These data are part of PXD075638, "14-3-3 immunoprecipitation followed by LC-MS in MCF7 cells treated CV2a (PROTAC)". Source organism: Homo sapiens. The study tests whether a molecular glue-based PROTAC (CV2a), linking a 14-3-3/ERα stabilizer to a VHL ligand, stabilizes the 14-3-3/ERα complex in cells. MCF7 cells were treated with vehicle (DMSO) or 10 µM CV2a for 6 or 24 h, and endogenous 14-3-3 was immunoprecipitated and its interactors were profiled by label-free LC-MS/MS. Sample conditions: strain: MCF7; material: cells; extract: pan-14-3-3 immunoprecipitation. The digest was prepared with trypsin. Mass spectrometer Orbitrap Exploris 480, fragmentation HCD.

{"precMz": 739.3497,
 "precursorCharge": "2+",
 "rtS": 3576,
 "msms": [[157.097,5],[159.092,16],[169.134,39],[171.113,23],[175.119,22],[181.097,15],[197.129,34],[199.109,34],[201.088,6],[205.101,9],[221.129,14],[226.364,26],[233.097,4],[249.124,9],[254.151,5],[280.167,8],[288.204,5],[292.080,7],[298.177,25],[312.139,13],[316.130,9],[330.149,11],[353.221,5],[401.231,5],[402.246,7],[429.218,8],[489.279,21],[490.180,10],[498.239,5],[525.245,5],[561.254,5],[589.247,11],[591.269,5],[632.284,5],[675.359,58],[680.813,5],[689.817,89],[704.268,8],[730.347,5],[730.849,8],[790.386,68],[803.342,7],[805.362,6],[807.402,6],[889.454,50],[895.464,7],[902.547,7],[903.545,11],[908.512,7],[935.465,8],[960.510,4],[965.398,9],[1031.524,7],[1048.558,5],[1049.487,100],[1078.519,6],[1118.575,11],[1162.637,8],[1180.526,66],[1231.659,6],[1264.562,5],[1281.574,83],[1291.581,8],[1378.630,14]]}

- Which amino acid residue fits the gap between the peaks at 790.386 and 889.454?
  Between the peaks lies a gap of 99.068, matching valine (V), for which the residue mass is 99.068.

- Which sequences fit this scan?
  VPTMC(cam)VDWSNIR - high

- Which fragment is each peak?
  159.092	immonium W
169.134	a(2)
171.113	internal-PT-CO
175.119	y(1)
181.097	internal-PT-H2O
197.129	b(2)
199.109	internal-PT
205.101	internal-TM-CO
233.097	internal-TM
280.167	b(3)-H2O
288.204	y(2)
292.080	internal-MC(cam)
298.177	b(3)
312.139	internal-PTM-H2O
330.149	internal-PTM
402.246	y(3)
429.218	b(4)
489.279	y(4)
490.180	internal-PTMC(cam)
525.245	y(8)++
561.254	a(5)
589.247	b(5)
632.284	y(10)-H2O++
675.359	y(5)
680.813	y(11)-H2O++
689.817	y(11)++
730.347	p-H2O++
730.849	p-H2O++ M+1
790.386	y(6)
803.342	b(7)
889.454	y(7)
1049.487	y(8)
1180.526	y(9)
1281.574	y(10)
1378.630	y(11)

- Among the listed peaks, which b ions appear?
  b2, b3, b4, b5 and b7.

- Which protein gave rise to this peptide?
  RAF proto-oncogene serine/threonine-protein kinase (RAF1, P04049), residues 180 to 191.